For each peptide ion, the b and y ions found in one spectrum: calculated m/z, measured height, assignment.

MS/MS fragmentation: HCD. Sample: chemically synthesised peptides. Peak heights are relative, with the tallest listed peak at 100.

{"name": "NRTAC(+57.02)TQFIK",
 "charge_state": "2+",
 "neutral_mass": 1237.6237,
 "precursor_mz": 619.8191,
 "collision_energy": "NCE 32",
 "ions": [[979.441, 100, "b8"], [832.373, 98, "b7"], [147.113, 68, "y1"], [260.197, 40, "y2"], [1092.526, 37, "b9"], [416.690, 26, "b7^2"], [603.267, 25, "b5"], [490.224, 22, "b8^2"], [704.314, 19, "b6"], [407.265, 18, "y3"], [352.661, 11, "b6^2"], [443.236, 10, "b4"], [271.151, 9, "b2"], [968.487, 6, "y8"], [372.199, 4, "b3"], [636.372, 4, "y5"], [796.402, 4, "y6"], [867.439, 4, "y7"], [302.137, 3, "b5^2"], [535.324, 2, "y4"], [546.766, 1, "b9^2"], [562.798, 1, "y9^2"]]}

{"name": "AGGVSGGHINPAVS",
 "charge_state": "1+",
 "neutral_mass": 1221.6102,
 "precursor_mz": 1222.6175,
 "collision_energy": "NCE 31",
 "ions": [[850.417, 100, "b10"], [623.290, 83, "b8"], [736.374, 70, "b9"], [1117.575, 32, "b13"], [1018.506, 24, "b12"], [947.469, 8, "b11"], [737.394, 6, "y7"], [938.469, 4, "y10"], [373.208, 3, "y4"], [851.437, 3, "y9"], [794.416, 2, "y8"]]}

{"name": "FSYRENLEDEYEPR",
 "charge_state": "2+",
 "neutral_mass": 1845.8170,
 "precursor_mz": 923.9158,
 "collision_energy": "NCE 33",
 "ions": [[272.172, 100, "y2"], [693.320, 42, "y5"], [1154.511, 41, "b9"], [1575.660, 37, "b12"], [564.278, 17, "y4"], [1283.554, 14, "b10"], [175.119, 13, "y1"], [808.347, 11, "y6"], [1293.559, 11, "y10"], [1039.484, 9, "b8"], [937.390, 8, "y7"], [1164.517, 8, "y9"], [554.272, 7, "b4"], [1050.474, 5, "y8"], [1446.617, 5, "b11"], [235.108, 4, "b2"], [683.315, 4, "b5"], [401.214, 3, "y3"], [806.866, 3, "y12^2"], [910.442, 3, "b7"], [577.759, 2, "b9^2"], [642.281, 2, "b10^2"], [725.334, 2, "y11^2"], [797.358, 2, "b6"], [850.382, 2, "y13^2"], [1672.713, 2, "b13"]]}

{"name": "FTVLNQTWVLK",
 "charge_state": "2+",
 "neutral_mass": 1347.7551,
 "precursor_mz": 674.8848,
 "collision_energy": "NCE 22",
 "ions": [[888.494, 100, "y7"], [1001.578, 84, "y8"], [249.123, 59, "b2"], [1100.646, 52, "y9"], [550.827, 49, "y9^2"], [348.192, 38, "b3"], [260.197, 33, "y2"], [147.113, 28, "y1"], [461.276, 27, "b4"], [646.392, 26, "y5"], [774.451, 24, "y6"], [359.265, 22, "y3"], [545.345, 21, "y4"], [601.351, 14, "y10^2"], [501.293, 8, "y8^2"], [575.319, 8, "b5"], [1089.573, 7, "b9"], [1202.657, 7, "b10"], [703.377, 6, "b6"], [804.425, 5, "b7"], [1201.694, 5, "y10"], [444.751, 3, "y7^2"], [990.504, 3, "b8"]]}

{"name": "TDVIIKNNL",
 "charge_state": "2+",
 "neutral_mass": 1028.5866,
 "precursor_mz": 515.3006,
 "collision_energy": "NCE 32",
 "ions": [[217.082, 100, "b2"], [601.367, 67, "y5"], [316.150, 61, "b3"], [488.283, 58, "y4"], [714.451, 40, "y6"], [813.519, 16, "y7"], [429.234, 15, "b4"], [360.188, 12, "y3"], [132.102, 4, "y1"], [784.456, 4, "b7"], [246.145, 3, "y2"], [542.318, 3, "b5"], [898.499, 3, "b8"], [928.546, 3, "y8"], [357.729, 1, "y6^2"]]}

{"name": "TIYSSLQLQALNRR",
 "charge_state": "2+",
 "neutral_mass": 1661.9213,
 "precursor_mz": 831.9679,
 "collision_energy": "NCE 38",
 "ions": [[215.139, 100, "b2"], [175.119, 66, "y1"], [724.902, 41, "y12^2"], [378.202, 20, "b3"], [643.370, 16, "y11^2"], [556.338, 13, "y9^2"], [757.443, 13, "y6"], [781.444, 13, "y13^2"], [1111.669, 13, "y9"], [599.854, 11, "y10^2"], [1285.734, 11, "y11"], [998.585, 10, "y8"], [870.527, 9, "y7"], [1198.702, 9, "y10"], [499.796, 8, "y8^2"], [629.384, 8, "y5"], [1448.797, 7, "y12"], [331.220, 6, "y2"], [465.234, 6, "b4"], [435.767, 5, "y7^2"], [552.266, 5, "b5"], [665.350, 5, "b6"], [1488.817, 3, "b13"], [445.263, 2, "y3"], [558.347, 2, "y4"]]}